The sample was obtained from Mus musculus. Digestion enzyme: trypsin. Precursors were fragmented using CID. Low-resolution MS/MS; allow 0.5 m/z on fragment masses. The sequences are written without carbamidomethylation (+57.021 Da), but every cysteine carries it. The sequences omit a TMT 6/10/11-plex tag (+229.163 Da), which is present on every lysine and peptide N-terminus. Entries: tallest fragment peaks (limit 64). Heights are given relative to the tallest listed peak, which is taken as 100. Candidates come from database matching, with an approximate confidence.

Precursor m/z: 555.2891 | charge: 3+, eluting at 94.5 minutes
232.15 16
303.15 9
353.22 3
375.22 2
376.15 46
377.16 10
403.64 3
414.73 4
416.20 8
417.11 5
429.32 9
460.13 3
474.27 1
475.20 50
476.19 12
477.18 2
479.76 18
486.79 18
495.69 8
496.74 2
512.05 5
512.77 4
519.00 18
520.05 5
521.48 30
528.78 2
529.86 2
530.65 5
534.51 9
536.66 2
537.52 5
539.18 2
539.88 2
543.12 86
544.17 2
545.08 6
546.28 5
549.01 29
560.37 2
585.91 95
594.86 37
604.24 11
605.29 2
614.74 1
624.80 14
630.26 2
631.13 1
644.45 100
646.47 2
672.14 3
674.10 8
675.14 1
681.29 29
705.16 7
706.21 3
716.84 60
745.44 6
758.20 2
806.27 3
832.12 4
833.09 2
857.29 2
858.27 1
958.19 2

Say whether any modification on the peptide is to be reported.
No.

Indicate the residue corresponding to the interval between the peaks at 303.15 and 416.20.
The residue matching the gap of 113.05 is leucine or isoleucine (L/I), residue mass 113.08.

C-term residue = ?
Arginine (R).

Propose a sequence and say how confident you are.
SLLECSAEEIAGR
Confidence in the match: 0.99
Lower-ranked matches: none close

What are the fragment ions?
- 543.12: b3
- 716.84: b11²⁺
- 681.29: b10²⁺
- 486.79: b7-H2O²⁺
- 232.15: y2
- 624.80: b9²⁺
- 303.15: y3
- 416.20: y4
- 495.69: b7²⁺
- 545.08: y5
- 460.13: b6²⁺
- 544.17: b3 M+1

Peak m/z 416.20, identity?
m/z 416.20, ion y4, the last 4 residues (IAGR), charge 1+.